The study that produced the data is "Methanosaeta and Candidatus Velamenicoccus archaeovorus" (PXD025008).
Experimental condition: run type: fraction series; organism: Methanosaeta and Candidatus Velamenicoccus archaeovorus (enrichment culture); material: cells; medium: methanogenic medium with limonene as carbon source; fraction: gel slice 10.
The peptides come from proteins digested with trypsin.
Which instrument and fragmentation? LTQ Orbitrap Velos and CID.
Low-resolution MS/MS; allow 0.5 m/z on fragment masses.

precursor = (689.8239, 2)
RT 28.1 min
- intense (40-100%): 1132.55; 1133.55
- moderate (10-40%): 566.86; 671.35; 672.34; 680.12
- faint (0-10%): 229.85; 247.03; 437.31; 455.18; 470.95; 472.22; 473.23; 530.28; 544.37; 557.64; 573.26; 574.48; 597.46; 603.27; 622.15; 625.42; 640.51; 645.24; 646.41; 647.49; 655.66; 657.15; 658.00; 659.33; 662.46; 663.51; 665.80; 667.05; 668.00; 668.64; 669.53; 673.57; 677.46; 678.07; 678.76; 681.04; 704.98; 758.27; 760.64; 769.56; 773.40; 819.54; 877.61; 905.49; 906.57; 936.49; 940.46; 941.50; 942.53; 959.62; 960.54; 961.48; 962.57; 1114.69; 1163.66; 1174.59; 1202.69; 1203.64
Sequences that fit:
- VM(+15.99)PESTDVDLEK 90%
Chemical formula: C57H95N13O24S
Explained intensity: 47%
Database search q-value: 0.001
Neutral mass: 1377.633 Da
Residues the ladder does not order: V1-M2, P3-E4, S5-D7, V8-K12
Assignments: b2 = 247.03 | b4-H2O = 455.18 | b4 = 473.23 | y10^2 = 566.86 | y5 = 603.27 | b7-H2O = 758.27 | y8 = 906.57 | y10 = 1132.55 | y10 isotope = 1133.55